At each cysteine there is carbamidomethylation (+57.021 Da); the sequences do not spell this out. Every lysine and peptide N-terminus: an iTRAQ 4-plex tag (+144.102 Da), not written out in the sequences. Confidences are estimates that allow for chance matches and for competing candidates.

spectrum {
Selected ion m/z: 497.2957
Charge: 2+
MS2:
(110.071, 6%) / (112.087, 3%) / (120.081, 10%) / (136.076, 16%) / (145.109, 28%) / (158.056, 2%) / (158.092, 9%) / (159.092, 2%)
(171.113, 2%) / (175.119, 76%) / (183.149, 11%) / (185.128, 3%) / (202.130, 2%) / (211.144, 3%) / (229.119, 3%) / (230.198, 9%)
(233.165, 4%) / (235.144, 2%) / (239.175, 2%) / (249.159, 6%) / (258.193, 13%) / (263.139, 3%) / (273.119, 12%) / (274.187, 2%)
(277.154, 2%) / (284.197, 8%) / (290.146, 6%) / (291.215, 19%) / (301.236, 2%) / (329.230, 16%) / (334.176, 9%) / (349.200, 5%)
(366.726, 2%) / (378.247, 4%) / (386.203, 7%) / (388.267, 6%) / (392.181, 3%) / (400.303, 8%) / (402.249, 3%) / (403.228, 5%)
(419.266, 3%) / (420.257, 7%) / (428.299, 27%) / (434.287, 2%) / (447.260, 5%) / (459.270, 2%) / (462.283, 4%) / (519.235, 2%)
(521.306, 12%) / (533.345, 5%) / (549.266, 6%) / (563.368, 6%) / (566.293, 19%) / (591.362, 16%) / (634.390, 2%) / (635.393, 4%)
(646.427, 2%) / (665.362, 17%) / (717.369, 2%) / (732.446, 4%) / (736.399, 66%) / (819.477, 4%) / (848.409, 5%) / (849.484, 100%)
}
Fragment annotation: y1 175.119 | y2 290.146 | y3 403.228 | y4 566.293 | y5 665.362 | y6 736.399 | b1 258.193 | b2 329.230 | b3 428.299 | b4 591.362 | b6 819.477 | y1-NH3 158.092 | y2-NH3 273.119 | y3-NH3 386.203 | y4-NH3 549.266 | a1 230.198 | a2 301.236 | a3 400.303 | a4 563.368 | int AV 171.113 | int ID 229.119 | int VY-CO 235.144 | int YI-CO 249.159 | int VY 263.139 | int YI 277.154 | int AVY 334.176 | int YID 392.181 | int AVYI 447.260 | immonium R-NH3 112.087 | immonium Y 136.076 | tag ion 145.109
Likeliest peptide: LAVYIDR
ID confidence: 99%
Next best: none
PTMs: only the fixed ones
Molecular formula: C43[13C]3H76N11[15N]O12
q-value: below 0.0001
Protein: Prelamin-A/C (Lmna, P48678)
Residues: 42-48
Order not fixed by the main ion series: none

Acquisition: Sample source (organism): Mus musculus. Sample conditions: material: sperm; itraq mix: Cmtm4 knockout and wild type. Cleavage enzyme: trypsin. Data acquired on Q Exactive.